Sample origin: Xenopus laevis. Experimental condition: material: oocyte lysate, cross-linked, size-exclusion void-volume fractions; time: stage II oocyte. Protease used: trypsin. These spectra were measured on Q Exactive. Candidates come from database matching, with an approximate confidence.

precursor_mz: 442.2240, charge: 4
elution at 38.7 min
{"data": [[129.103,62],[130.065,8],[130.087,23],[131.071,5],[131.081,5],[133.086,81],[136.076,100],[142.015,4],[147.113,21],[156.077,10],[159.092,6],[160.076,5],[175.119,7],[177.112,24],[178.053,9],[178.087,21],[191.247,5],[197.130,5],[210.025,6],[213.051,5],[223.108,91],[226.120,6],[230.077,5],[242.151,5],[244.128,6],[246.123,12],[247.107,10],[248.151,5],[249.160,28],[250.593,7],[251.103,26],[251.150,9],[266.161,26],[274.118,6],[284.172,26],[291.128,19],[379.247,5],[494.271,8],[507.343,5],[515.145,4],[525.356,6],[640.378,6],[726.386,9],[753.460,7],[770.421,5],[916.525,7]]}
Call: SYNDELQYLDKIHK (confidence 99%)
Elemental formula: C79H120N20O26; Calculated monoisotopic mass: 1764.8683 Da; Mass error: -0.8 ppm; Cleavages seen: 7 of 13; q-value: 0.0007; Protein match: RNA-splicing ligase RtcB homolog (rtcb.S, A0A1L8GQR4); Taxon: Xenopus laevis
What each peak is:
mz,ion
129.103,y1-H2O
130.087,y1-NH3
136.076,imm. Y
147.113,y1
223.108,a2
230.077,int(ND)
242.151,int(LQ)
244.128,int(DK)
251.103,b2
251.150,int(IH)
266.161,y2-H2O
284.172,y2
379.247,y3-H2O
494.271,int(DKIH)
507.343,y4-H2O
525.356,y4
640.378,y5
753.460,y6
916.525,y7